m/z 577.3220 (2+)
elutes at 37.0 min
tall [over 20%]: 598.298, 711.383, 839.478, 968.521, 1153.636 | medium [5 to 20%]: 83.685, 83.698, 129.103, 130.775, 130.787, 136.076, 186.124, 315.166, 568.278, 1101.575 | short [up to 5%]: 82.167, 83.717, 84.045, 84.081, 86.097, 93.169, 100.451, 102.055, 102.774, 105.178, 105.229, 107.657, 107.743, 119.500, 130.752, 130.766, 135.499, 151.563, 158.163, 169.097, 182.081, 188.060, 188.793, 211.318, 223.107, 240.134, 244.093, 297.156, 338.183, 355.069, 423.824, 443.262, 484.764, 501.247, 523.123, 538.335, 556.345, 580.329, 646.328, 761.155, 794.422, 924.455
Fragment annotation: 1153.64 = precursor | 598.30 = y4 | 839.48 = y6 | 968.52 = y7 | 711.38 = y5 | 186.12 = b2 | 136.08 = immonium Y | 315.17 = b3 | 297.16 = b3-H2O | 556.35 = b5 | 538.34 = b5-H2O | 84.08 = immonium K-NH3 | 443.26 = b4 | 169.10 = b2-NH3 | 102.06 = immonium E | 501.25 = y3 | 484.76 = y7(2+) | 182.08 = y1 | 84.05 = immonium E-H2O | 86.10 = immonium L/I
Best hit: GKEKLPRYY
Estimated confidence: firm
Modified residues: none; Matched intensity: 66%; Bond coverage: 6 of 8; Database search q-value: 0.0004; Protein: Small ribosomal subunit protein uS17 (RPS11, P62280); Residues: 29-37

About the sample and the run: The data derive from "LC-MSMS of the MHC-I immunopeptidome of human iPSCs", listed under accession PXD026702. Source species: Homo sapiens. Recorded for this sample: strain: Fibro-iPSC; material: cells; treatment: interferon gamma; dose: 40 ng/mL; time: 72 hours; extract: MHC class I immunoprecipitation (W6/32). The analysis was done without digesting the sample with a protease. The data come from Q Exactive HF.